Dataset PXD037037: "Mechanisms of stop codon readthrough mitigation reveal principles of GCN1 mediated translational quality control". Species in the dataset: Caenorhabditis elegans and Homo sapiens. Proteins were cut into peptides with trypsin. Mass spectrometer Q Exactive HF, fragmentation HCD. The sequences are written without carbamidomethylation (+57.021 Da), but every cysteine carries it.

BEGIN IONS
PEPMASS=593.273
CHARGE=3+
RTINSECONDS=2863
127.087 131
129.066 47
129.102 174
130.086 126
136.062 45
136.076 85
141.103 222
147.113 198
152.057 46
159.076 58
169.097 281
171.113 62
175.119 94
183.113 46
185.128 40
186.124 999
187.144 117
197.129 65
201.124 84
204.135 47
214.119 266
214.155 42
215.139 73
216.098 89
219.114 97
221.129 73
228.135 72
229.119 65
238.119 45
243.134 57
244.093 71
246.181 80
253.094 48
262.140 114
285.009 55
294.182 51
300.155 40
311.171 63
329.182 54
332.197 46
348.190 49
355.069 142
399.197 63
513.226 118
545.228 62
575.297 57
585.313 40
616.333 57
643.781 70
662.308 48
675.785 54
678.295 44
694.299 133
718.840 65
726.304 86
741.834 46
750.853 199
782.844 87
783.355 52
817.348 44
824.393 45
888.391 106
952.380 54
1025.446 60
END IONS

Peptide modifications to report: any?
Yes, it carries oxidation on M9 and oxidation on M11.

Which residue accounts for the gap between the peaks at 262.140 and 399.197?
The residue matching the gap of 137.057 is histidine (H), residue mass 137.059.

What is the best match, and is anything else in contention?
NVLTNFHAM[Oxidation]SM[Oxidation]THDK - firm, 99%

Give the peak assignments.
[(186.124, "a2"), (214.119, "b2"), (750.853, "y13-CH4SO 2+"), (147.113, "y1"), (129.102, "y1-H2O"), (130.086, "y1-NH3"), (513.226, "y9-CH4SO 2+"), (262.140, "y2"), (888.391, "y8-CH4SO"), (782.844, "y13 2+"), (726.304, "y12 2+"), (643.781, "y11-CH4SO 2+"), (311.171, "int(LTN-H2O)"), (399.197, "y3"), (545.228, "y9 2+"), (1025.446, "y9-CH4SO"), (952.380, "y8"), (329.182, "int(LTN)"), (675.785, "y11 2+"), (817.348, "y7-CH4SO")]

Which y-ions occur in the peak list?
y1, y2, y3, y8, y9, y11, y12 and y13.

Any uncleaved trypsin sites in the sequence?
None.

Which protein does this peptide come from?
Small ribosomal subunit protein eS1 (rps-3A, P48154, Caenorhabditis elegans), residues 93 to 107.